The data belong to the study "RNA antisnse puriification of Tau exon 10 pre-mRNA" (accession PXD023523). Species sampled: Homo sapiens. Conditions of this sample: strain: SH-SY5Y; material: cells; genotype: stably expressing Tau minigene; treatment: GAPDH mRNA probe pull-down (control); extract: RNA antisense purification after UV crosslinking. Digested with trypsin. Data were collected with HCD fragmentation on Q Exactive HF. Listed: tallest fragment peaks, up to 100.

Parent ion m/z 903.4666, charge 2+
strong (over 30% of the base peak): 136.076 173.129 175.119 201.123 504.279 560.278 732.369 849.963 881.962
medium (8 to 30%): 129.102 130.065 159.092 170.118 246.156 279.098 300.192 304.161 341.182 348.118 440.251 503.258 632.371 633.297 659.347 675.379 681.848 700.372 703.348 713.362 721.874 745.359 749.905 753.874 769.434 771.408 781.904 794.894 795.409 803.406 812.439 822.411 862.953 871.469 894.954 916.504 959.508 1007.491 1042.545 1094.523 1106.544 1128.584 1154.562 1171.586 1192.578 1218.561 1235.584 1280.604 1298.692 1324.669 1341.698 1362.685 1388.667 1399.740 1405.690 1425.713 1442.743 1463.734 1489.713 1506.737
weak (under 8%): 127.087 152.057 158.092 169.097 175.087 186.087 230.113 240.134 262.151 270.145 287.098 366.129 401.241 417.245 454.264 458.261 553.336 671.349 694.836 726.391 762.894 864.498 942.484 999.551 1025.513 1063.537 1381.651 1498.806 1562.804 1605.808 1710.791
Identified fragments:
158.092: y1-NH3
173.129: a2
175.119: y1
201.123: b2
300.192: b3
304.161: y2
401.241: b4
417.245: y3
440.251: b5-H2O
458.261: b5
504.279: y4
553.336: b6-H2O
671.349: y11-CH4SO^2
675.379: y5
694.836: y11-NH3^2
703.348: y11^2
721.874: y12-CH4SO^2
745.359: y12-NH3^2
753.874: y12^2
771.408: y13-CH4SO^2
794.894: y13-NH3^2
795.409: y6-NH3
803.406: y13^2
812.439: y6
871.469: precursor-CH4SO^2
894.954: precursor-NH3^2
942.484: y7-NH3
959.508: y7
1042.545: y8-CH4SO
1106.544: y8
1171.586: y9-CH4SO
1218.561: y9-NH3
1235.584: y9
1341.698: y11-CH4SO
1388.667: y11-NH3
1405.690: y11
1442.743: y12-CH4SO
1489.713: y12-NH3
1506.737: y12
1605.808: y13
Putative peptide: TVVTGIEM[Oxidation]FHK[Carbamyl]SLER
Certainty: 0.90
Also possible: none close
Modified residues: oxidation on M8 and carbamylation on K11
Formula: C78H128N22O25S
Explained intensity: 45%
Backbone bonds with an ion: 13 of 14
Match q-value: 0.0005
Protein: Elongation factor Tu, mitochondrial (TUFM, P49411)